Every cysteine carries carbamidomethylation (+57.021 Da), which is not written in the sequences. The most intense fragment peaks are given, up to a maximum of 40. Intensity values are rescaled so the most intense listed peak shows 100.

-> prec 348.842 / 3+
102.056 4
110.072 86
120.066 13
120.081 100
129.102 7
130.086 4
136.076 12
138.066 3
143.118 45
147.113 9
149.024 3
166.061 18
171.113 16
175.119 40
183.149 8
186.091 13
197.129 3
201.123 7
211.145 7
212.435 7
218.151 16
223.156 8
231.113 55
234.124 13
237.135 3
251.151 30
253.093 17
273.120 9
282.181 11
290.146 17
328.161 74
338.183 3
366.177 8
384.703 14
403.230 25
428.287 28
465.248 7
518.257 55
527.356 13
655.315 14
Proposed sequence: EFIHDIDR
Confidence in the match: 99%
Modified residues: none | Chemical formula: C46H69N13O15 | Explained intensity: 61% | Backbone bonds with an ion: 6 of 7 | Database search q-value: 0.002 | Precursor neutral mass: 1043.504 Da | Termini: one end was not made by the enzyme | Order taken from the database: E1-F2
Fragment ions:
* 102.056 = a1
* 110.072 = imm(H)
* 120.081 = imm(F)
* 175.119 = y1
* 223.156 = internal IH-CO
* 251.151 = internal IH
* 253.093 = internal HD
* 273.120 = y2-NH3
* 290.146 = y2
* 328.161 = y5++
* 366.177 = internal IHD
* 384.703 = y6++
* 403.230 = y3
* 518.257 = y4
* 655.315 = y5

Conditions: The sample was prepared from Homo sapiens. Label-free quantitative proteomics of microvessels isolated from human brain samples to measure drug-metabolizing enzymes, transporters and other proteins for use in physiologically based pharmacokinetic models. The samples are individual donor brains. Sample conditions: material: brain microvessels; extract: tryptic peptides (FASP). The proteins had been digested by trypsin. Spectra from Q Exactive HF, fragmentation method HCD.